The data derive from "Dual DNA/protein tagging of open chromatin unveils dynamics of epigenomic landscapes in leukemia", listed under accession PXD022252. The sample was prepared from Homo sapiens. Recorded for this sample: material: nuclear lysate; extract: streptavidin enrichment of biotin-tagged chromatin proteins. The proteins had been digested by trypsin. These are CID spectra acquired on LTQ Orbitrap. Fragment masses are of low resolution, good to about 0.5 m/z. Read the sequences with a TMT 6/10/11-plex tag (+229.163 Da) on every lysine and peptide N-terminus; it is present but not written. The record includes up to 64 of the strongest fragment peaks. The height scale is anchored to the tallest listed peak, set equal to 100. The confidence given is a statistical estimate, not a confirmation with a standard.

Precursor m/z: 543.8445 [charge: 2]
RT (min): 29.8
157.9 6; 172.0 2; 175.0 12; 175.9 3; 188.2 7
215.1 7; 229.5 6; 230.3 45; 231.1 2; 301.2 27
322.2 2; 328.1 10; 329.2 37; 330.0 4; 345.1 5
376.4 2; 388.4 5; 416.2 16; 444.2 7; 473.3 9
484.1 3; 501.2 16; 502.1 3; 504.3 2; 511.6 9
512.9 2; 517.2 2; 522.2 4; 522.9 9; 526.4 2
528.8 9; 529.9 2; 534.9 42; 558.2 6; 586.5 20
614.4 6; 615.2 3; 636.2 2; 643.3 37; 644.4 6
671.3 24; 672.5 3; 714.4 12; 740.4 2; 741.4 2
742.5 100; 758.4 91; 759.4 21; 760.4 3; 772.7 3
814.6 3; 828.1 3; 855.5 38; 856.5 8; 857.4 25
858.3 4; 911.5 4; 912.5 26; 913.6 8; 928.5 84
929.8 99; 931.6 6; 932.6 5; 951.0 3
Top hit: VSGLGVIGR
Match confidence: 0.99
Molecular formula: C45[13C]4H88N13[15N]O13; Theoretical neutral mass: 1085.6760 Da; Precursor mass error: -1.4 ppm; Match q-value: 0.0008; From protein: DNA topoisomerase 2-beta (TOP2B, Q02880); Organism: Homo sapiens; Measured neutral mass: 1085.674 Da; Specificity: one end was not made by the enzyme; Order taken from the database: none
What each peak is: 742.5 = b6; 758.4 = y8; 534.9 = parent-H2O^2; 855.5 = b7; 643.3 = b5; 329.2 = b1; 301.2 = a1; 912.5 = b8; 671.3 = y7; 759.4 = y8 isotope; 501.2 = y5; 416.2 = b2; 175.0 = y1; 714.4 = a6; 328.1 = y3-NH3; 473.3 = b3; 856.5 = b7 isotope; 913.6 = b8 isotope; 215.1 = y2-NH3; 444.2 = y4; 644.4 = b5 isotope; 614.4 = y6; 345.1 = y3; 502.1 = y5 isotope; 615.2 = y6 isotope; 672.5 = y7 isotope; 740.4 = y8-H2O